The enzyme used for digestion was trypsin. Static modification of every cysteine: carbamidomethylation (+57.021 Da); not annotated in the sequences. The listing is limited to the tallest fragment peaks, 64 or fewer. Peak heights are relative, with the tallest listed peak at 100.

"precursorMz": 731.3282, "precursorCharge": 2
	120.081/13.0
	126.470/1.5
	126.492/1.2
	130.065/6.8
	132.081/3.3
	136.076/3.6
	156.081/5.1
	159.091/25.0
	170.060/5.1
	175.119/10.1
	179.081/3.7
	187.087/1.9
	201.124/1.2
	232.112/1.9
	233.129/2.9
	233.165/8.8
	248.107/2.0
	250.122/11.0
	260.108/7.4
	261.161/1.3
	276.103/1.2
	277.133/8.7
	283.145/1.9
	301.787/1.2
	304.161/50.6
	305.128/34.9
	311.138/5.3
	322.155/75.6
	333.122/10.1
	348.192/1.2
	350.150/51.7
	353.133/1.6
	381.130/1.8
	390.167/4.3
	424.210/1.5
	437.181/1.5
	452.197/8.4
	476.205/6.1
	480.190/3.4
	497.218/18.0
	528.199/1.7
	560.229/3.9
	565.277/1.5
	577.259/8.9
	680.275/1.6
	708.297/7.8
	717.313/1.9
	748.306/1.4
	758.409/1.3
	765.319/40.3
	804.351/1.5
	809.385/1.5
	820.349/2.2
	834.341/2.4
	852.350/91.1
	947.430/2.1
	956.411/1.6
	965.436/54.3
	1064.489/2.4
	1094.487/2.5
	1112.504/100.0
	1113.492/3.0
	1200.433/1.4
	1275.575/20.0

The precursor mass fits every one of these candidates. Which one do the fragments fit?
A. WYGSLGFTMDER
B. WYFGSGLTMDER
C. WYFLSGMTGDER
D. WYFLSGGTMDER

C - WYFLSGMTGDER. Ion types: b and y; matched: 5 for A, 7 for B, 12 for C and 10 for D.

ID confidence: firm
Fragment annotation: imm. F 120.08, imm. Y 136.08, imm. W 159.09, y1 175.12, internal-LS 201.12, internal-FL-28 233.17, internal-FL 261.16, internal-SGM 276.10, internal-YF-28 283.15, y2 304.16, internal-YF 311.14, a2 322.16, internal-FLS 348.19, b2 350.15, y4 476.21, b3 497.22, y5-17 560.23, y5 577.26, y6 708.30, y7 765.32, y8-18 834.34, y8 852.35, y9-18 947.43, y9 965.44, y10-18 1094.49, y10 1112.50, y11 1275.58